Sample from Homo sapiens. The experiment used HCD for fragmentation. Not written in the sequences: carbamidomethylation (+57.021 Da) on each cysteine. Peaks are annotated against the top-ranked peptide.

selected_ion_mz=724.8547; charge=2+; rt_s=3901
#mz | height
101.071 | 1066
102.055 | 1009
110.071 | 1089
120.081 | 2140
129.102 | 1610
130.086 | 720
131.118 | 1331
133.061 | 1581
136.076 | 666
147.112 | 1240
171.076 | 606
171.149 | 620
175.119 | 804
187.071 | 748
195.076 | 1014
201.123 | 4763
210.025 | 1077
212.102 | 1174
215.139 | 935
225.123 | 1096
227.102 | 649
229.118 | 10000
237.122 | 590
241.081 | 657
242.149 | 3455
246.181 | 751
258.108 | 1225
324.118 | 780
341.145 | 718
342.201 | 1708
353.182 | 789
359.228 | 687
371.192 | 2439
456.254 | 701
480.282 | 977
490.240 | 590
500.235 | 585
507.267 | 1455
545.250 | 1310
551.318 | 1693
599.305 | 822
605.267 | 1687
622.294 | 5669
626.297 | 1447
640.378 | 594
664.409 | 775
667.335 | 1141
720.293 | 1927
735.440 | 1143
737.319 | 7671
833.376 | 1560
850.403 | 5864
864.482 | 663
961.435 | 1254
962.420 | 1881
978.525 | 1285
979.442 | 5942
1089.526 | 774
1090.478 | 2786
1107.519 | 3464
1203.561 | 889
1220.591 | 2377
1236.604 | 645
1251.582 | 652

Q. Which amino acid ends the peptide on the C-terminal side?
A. Asparagine (N).

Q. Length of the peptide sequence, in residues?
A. Residue count: 12.

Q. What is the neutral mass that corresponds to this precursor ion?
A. Using (m/z − 1.00728) × 2, the mass is 1447.695 Da.

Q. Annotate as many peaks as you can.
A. y1 +N = 133.061, y4 +RFA = 507.267, y5 +D = 622.294, y6 +N[Deamidated] = 737.319, y7 +L = 850.403, y8 +E = 979.442, y10 +LQ = 1220.591, b2 +VE = 229.118, b3 +L = 342.201, b5 +QE = 599.305, y2-NH3 = 187.071, y4-NH3 = 490.240, y5-NH3 = 605.267, y6-NH3 = 720.293, y7-NH3 = 833.376, y8-H2O = 961.435, y8-NH3 = 962.420, y9-NH3 = 1090.478, y9-H2O²⁺ = 545.250, y10-NH3 = 1203.561, a2 = 201.123, internal LQ = 242.149, internal QE = 258.108, internal ELQ-H2O = 353.182, internal ELQ = 371.192, internal ELQE = 500.235, immonium Q = 101.071, immonium E = 102.055, immonium F = 120.081

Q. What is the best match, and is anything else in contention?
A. VELQELN[Deamidated]DRFAN
Assignment confidence: confident